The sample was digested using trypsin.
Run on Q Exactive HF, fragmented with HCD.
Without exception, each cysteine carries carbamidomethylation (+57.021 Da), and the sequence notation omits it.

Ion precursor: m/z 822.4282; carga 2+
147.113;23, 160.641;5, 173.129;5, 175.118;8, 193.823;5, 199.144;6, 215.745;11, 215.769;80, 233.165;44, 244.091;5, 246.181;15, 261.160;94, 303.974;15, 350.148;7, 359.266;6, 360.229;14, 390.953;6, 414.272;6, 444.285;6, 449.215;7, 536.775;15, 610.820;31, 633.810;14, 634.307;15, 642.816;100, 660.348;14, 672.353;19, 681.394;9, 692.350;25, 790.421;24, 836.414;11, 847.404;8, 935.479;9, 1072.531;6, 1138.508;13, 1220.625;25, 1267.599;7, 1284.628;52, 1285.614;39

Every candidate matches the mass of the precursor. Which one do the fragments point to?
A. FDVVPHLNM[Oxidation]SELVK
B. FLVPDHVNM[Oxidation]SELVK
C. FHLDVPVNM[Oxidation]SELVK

Choice B (FLVPDHVNM[Oxidation]SELVK). Matches (b and y ions) = 4 for A, 12 for B and 5 for C.

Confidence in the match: near certain
Annotated peaks: 147.11 y1, 246.18 y2, 359.27 y3, 836.41 y7, 935.48 y8, 1072.53 y9, 536.78 y9^2, 1284.63 y11, 642.82 y11^2, 692.35 y12^2, 261.16 b2, 360.23 b3, 1220.63 y11-CH4SO, 610.82 y11-CH4SO^2, 633.81 y11-H2O^2, 634.31 y11-NH3^2, 660.35 y12-CH4SO^2, 790.42 b7-H2O, 233.17 a2, 350.15 internal PDH, 449.22 internal VPDH